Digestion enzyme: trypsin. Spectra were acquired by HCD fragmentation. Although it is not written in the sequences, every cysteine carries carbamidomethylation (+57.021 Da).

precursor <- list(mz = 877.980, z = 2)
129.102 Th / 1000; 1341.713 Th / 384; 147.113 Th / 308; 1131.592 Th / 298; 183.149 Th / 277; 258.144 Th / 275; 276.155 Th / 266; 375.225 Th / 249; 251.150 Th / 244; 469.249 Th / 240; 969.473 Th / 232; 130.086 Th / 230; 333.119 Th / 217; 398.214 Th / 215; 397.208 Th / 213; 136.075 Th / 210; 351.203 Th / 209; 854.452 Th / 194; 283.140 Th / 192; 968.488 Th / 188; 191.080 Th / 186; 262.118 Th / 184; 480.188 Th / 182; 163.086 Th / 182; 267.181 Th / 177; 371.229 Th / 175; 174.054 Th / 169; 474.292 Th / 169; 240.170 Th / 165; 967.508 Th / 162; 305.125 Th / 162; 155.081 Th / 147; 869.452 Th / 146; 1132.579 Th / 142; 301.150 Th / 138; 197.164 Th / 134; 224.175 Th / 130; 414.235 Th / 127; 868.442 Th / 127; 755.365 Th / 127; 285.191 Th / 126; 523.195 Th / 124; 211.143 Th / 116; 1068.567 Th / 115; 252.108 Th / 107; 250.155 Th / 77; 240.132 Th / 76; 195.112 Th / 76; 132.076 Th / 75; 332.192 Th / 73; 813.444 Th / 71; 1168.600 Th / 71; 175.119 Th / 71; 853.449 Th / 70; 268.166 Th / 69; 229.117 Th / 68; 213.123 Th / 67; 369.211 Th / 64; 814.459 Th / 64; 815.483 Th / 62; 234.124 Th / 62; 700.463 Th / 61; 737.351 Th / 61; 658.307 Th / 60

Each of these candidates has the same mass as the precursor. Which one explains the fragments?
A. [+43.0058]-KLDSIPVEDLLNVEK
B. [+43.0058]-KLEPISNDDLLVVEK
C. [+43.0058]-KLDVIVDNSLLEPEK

Choose B, [+43.0058]-KLEPISNDDLLVVEK. A count of matched b and y ions gives 4 for A, 11 for B and 3 for C.

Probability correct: 0.99
Annotation: y1 at 147.11, y2 at 276.16, y3 at 375.23, y4 at 474.29, y6 at 700.46, y7 at 815.48, y10 at 1131.59, y12 at 1341.71, b2 at 285.19, b3 at 414.24, b10 at 1168.60, y1-18 at 129.10, y1-17 at 130.09, y2-18 at 258.14, b2-18 at 267.18, b2-17 at 268.17, b3-17 at 397.21, parent-17^2 at 869.45